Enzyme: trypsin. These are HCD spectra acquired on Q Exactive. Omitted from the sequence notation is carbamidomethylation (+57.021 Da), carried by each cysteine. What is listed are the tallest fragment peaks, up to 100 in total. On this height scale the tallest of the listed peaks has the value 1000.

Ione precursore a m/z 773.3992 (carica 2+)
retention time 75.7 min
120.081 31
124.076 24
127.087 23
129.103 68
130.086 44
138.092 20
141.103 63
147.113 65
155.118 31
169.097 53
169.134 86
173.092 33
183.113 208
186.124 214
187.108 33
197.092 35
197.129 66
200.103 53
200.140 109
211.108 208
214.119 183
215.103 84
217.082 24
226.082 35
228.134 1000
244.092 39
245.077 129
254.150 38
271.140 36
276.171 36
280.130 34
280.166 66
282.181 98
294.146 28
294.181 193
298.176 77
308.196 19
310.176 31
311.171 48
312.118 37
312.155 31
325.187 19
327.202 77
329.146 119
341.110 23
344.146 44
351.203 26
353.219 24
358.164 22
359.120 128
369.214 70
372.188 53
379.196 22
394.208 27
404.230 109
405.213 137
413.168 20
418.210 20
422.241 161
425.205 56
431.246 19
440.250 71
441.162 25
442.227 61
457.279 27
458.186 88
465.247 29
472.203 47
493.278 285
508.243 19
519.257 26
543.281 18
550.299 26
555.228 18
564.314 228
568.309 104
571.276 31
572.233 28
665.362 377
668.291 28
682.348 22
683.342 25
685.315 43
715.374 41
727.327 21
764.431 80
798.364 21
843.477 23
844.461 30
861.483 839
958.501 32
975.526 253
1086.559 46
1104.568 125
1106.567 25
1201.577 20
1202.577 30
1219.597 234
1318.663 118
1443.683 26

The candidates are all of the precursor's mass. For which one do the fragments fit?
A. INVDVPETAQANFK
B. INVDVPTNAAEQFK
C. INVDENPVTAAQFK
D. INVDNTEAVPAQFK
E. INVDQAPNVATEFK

It's C: INVDENPVTAAQFK. Matching b and y ions: 8 for A, 9 for B, 18 for C, 10 for D and 8 for E.

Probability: 99%
Matched peaks:
* 120.081 = immonium F
* 129.103 = y1-H2O
* 130.086 = y1-NH3
* 147.113 = y1
* 169.134 = int. PV-CO
* 173.092 = int. TA
* 186.124 = int. NV-CO
* 187.108 = int. VD-CO
* 197.129 = int. PV
* 200.103 = int. AQ
* 200.140 = a2
* 211.108 = b2-NH3
* 214.119 = int. NV
* 215.103 = int. VD
* 217.082 = int. DE-CO
* 226.082 = int. EN-H2O
* 228.134 = b2
* 244.092 = int. EN
* 245.077 = int. DE
* 271.140 = int. AAQ
* 276.171 = y2-H2O
* 280.166 = int. PVT-H2O
* 294.181 = y2
* 298.176 = int. PVT
* 310.176 = b3-NH3
* 311.171 = int. NPV
* 327.202 = b3
* 329.146 = int. NVD
* 341.110 = int. DEN-H2O
* 344.146 = int. VDE
* 359.120 = int. DEN
* 369.214 = int. PVTA
* 372.188 = int. TAAQ
* 404.230 = y3-H2O
* 405.213 = y3-NH3
* 418.210 = int. AAQF
* 422.241 = y3
* 425.205 = b4-NH3
* 431.246 = y8 2+
* 440.250 = int. PVTAA
* 442.227 = b4
* 458.186 = int. NVDE
* 493.278 = y4
* 543.281 = a5
* 564.314 = y5
* 568.309 = int. PVTAAQ
* 571.276 = b5
* 665.362 = y6
* 668.291 = b6-NH3
* 685.315 = b6
* 764.431 = y7
* 843.477 = y8-H2O
* 844.461 = y8-NH3
* 861.483 = y8
* 958.501 = y9-NH3
* 975.526 = y9
* 1086.559 = y10-H2O
* 1104.568 = y10
* 1201.577 = y11-H2O
* 1202.577 = y11-NH3
* 1219.597 = y11
* 1318.663 = y12